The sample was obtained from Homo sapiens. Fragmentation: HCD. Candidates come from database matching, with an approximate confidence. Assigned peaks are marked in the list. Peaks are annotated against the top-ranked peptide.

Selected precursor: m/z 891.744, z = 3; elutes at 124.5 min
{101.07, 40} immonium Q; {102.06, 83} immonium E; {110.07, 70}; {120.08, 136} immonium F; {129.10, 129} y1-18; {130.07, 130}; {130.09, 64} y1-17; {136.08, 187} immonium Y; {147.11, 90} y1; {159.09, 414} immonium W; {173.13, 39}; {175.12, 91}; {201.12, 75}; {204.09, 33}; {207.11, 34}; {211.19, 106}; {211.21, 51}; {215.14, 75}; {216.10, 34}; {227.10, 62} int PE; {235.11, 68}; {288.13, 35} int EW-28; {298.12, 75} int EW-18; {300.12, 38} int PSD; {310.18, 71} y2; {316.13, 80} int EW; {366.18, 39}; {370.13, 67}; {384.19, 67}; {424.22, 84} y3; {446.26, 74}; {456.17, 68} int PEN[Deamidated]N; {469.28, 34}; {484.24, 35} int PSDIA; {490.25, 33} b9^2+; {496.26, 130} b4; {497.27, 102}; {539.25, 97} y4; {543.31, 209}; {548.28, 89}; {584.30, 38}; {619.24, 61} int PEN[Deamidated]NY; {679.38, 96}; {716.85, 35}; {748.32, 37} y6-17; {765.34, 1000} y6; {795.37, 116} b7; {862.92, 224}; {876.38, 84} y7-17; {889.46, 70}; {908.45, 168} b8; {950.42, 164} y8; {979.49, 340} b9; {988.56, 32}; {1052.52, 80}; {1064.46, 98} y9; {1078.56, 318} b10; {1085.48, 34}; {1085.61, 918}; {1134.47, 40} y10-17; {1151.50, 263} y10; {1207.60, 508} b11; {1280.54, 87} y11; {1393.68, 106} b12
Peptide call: KGFYPSDIAVEWESNGQPEN[Deamidated]NYK
Match confidence: high
Other possibilities: KGFYPSDIAVEWESNGQPENN[Deamidated]YK [very low]
Too few site-determining ions to place the modification firmly.
Mods: deamidation on N20
Chemical formula: C120H169N29O41
Explained intensity: 64%
Neutral mass: 2672.210 Da